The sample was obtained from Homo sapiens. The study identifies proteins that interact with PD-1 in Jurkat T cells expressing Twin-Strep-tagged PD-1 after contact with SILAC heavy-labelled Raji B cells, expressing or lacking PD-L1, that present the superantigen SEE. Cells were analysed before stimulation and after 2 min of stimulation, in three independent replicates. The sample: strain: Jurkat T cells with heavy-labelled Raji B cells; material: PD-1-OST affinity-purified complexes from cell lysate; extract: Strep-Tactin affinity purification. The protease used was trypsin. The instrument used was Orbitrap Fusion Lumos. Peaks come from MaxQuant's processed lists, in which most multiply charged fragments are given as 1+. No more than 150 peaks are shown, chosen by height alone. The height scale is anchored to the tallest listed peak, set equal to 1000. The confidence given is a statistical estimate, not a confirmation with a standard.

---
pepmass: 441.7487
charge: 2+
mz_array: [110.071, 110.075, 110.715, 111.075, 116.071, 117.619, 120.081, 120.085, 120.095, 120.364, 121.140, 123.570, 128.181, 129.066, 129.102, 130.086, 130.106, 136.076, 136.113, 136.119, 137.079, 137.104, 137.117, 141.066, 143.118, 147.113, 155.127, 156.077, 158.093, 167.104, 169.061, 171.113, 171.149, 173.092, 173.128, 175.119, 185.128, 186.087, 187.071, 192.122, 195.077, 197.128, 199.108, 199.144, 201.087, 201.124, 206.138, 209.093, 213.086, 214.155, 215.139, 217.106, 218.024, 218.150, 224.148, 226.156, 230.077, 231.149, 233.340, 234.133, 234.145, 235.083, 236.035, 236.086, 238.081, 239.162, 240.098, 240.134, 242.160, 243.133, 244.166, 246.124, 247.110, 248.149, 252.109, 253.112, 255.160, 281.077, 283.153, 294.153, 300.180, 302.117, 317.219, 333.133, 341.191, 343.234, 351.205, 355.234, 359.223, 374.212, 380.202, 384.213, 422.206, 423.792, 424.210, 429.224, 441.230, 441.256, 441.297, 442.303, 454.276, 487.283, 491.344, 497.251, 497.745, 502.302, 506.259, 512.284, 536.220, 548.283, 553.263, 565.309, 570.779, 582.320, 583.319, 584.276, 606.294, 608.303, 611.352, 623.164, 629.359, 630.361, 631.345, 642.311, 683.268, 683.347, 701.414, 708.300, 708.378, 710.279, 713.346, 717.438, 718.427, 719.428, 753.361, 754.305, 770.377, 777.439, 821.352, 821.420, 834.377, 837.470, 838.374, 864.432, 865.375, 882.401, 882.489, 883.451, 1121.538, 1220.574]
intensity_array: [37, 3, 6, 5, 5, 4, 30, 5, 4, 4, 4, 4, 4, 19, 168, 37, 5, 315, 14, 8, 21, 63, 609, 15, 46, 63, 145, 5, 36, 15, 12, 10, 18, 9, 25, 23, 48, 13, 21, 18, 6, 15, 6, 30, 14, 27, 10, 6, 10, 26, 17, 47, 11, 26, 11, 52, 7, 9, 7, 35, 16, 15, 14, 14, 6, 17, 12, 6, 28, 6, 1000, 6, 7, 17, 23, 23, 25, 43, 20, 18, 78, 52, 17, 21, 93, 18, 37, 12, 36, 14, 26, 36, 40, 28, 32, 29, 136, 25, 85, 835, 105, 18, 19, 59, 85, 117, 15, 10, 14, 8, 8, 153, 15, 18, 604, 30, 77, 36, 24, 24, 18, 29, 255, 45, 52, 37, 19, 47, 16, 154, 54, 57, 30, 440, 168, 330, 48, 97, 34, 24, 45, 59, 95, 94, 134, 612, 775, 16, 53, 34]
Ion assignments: y1 +K(+8) (155.127) | y3 +GE (341.191) | y4 +L (454.276) | y5 +E (583.319) | y6 +K(+8) (719.428) | b2 +YK(+8) (300.180) | b3 +E (429.224) | y1-H2O (137.117) | y5-H2O (565.309) | y6-H2O (701.414) | b2-NH3 (283.153) | p (882.489) | imm. Y (136.076) | imm. Y isotope (137.079)
Sequences that fit:
- YK(+8)ELGEK(+8) - 99%
Molecular formula: C27[13C]12H63N5[15N]4O13
Calculated mass: 881.4829 Da
Matched intensity: 32%
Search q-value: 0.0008
Protein: Protein disulfide-isomerase A3 (PDIA3, P30101)
Position in protein: 416-422
Organism: Homo sapiens
Measured neutral mass: 881.483 Da
Order taken from the database: G5-E6